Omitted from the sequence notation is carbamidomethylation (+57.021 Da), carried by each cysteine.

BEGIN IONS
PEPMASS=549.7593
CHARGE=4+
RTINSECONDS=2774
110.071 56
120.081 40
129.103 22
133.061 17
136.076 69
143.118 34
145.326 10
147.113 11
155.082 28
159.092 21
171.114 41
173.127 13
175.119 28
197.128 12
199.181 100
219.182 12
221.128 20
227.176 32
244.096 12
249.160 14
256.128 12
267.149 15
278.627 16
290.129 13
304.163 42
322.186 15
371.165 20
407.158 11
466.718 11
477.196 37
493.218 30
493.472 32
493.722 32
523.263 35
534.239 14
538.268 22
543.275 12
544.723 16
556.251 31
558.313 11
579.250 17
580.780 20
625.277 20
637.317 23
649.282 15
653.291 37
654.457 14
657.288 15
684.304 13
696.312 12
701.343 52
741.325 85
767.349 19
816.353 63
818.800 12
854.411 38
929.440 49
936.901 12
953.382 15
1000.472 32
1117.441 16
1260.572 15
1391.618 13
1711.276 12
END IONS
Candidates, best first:
- IIPGTDAHMNEYIGQHDER (99%)
Chemical formula: C93H142N28O32S
Monoisotopic mass: 2195.0066 Da
Error: +0.7 ppm
Source protein: Xaa-Pro aminopeptidase 2 (XPNPEP2, O43895)
Protein's organism: Homo sapiens
Residues the ladder does not order: G4-H8, N10-Y12, H16-D17
Ion assignments:
110.07: imm H
136.08: imm Y
175.12: y1
199.18: a2
227.18: b2
256.13: int. PGT
278.63: y4++
304.16: y2
371.17: y6++
407.16: int. NEY
493.22: y17++++
493.47: y17++++ 13C
493.72: y17++++ 13C2
556.25: y4
579.25: int. PGTDAH
657.29: y17+++
684.30: y5
696.31: y11++
741.33: y6
854.41: y7
936.90: y16++
1260.57: y10
1391.62: y11

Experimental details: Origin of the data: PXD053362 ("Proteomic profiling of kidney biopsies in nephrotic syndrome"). This one is from Homo sapiens. The proteins were cleaved with trypsin. Acquired on Orbitrap Exploris 480 with HCD.